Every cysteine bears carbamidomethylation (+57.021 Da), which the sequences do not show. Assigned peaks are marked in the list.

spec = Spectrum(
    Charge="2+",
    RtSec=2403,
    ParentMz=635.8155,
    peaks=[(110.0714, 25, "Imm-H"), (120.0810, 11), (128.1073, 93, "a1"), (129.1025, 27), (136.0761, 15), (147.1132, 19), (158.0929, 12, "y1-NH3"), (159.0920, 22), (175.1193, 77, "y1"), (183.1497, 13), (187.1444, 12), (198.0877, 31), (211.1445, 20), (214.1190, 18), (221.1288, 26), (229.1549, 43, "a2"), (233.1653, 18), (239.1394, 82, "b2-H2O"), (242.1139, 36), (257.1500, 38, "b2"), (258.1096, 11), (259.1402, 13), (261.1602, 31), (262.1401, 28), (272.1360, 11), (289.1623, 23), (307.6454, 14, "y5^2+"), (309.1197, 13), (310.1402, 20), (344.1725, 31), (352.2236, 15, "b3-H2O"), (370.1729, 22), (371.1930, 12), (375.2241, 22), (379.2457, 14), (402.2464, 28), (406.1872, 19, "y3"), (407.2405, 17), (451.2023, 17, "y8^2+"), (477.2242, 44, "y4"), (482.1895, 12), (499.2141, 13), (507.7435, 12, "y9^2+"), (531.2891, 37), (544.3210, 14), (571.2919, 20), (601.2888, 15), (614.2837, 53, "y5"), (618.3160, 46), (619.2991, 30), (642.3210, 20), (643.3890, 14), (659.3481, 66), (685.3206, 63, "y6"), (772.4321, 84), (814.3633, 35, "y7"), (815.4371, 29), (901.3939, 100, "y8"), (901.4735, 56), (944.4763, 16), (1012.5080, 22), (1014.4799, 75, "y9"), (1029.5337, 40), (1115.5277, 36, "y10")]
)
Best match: (+42.01)-LTLSEAHAACR
P(correct): 0.99
Competing matches: none in contention
Formula: C52H87N17O18S
Monoisotopic mass: 1269.6136 Da
Precursor mass error: +2.3 ppm
Source protein: Hyaluronan and proteoglycan link protein 2 (HAPLN2, Q9GZV7)
Location: 256-266
Protein's organism: Homo sapiens
Observed mass: 1269.616 Da

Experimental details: Source organism: Homo sapiens. The sample: clinical group: histologically normal; time: adult; material: spinal cord; extract: SDS-PAGE gel protein fractionation; method: gel fractionation, LTQ Orbitrap Elite; fraction: 18. enzyme=trypsin. These are HCD spectra.